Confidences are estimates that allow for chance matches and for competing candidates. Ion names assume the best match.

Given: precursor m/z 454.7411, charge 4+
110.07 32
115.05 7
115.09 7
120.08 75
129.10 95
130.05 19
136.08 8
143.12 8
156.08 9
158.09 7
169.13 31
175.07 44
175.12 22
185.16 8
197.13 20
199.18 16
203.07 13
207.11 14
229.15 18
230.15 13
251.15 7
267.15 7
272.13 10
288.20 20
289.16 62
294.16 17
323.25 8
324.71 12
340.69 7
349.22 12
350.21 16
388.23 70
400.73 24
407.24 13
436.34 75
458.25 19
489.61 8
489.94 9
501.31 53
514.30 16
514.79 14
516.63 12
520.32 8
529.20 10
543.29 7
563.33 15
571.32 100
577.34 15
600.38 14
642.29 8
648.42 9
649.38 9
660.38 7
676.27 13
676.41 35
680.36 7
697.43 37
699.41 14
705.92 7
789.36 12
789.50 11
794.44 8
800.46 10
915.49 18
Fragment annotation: [(175.12, "y1 +R"), (289.16, "y3 +GG"), (388.23, "y4 +V"), (501.31, "y5 +I"), (600.38, "y6 +V"), (697.43, "y7 +P"), (349.22, "y7^2"), (660.38, "y12^2"), (489.61, "y13^3 +F"), (203.07, "b2 +DS"), (158.09, "y1-NH3"), (272.13, "y3-NH3"), (175.07, "a2"), (529.20, "internal FN(deam)HE"), (110.07, "H immonium"), (120.08, "F immonium"), (489.94, "y13^3+i")]
Plausible peptides:
1. DSFFN(deam)HEIKPVIVGGR: 90%
Molecular formula: C83H126N22O24
Precursor error: +2.1 ppm
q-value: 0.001
Precursor neutral mass: 1814.935 Da

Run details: Digestion was done with trypsin. MS/MS on Orbitrap Exploris 480, fragmentation by HCD.